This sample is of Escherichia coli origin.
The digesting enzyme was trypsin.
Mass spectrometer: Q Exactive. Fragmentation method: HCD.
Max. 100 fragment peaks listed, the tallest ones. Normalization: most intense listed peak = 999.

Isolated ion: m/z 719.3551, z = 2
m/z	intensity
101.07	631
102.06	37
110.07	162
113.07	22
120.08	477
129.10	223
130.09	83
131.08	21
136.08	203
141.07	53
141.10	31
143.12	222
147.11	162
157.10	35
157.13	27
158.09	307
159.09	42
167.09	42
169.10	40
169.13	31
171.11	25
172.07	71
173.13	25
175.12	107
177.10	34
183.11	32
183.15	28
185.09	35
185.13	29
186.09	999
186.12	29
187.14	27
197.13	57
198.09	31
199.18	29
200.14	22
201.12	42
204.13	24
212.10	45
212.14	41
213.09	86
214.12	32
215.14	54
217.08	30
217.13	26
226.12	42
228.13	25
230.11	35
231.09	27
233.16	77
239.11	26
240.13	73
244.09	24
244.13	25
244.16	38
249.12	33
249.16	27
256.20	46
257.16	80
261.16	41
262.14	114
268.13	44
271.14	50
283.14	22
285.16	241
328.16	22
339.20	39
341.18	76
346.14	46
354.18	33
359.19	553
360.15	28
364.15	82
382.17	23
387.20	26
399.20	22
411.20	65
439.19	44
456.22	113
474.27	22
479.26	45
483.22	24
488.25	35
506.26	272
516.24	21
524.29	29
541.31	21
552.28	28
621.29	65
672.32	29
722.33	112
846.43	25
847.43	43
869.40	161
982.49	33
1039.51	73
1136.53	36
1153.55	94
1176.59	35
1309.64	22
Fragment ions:
y1+ 147.11
y2+ 262.14
y3+ 359.19
y4+ 506.26
y5+ 621.29
y6+ 722.33
y7+ 869.40
y8+ 982.49
y9+ 1039.51
y10+ 1153.55
y12+ 1309.64
b2+ 186.09
b3+ 285.16
b4+ 399.20
b5+ 456.22
y1-H2O+ 129.10
y1-NH3+ 130.09
y2-H2O+ 244.13
y3-H2O+ 341.18
y4-H2O+ 488.25
y10-NH3+ 1136.53
b4-NH3+ 382.17
b5-NH3+ 439.19
b6-NH3+ 552.28
a1+ 101.07
a2+ 158.09
a3+ 257.16
internal GL-CO 143.12
internal GV 157.10
internal GL 171.11
internal NG 172.07
internal PD-CO 185.09
internal PD 213.09
internal VN 214.12
internal TD 217.08
internal LF-CO 233.16
internal FT 249.12
internal LF 261.16
internal GVN 271.14
internal GVNG 328.16
internal FTD-H2O 346.14
internal DFP 360.15
internal FTD 364.15
imm F 120.08
Peptide call: (+57.02)-AGVNGLFTDFPDK (prob. 70%)
Observed mass: 1436.696 Da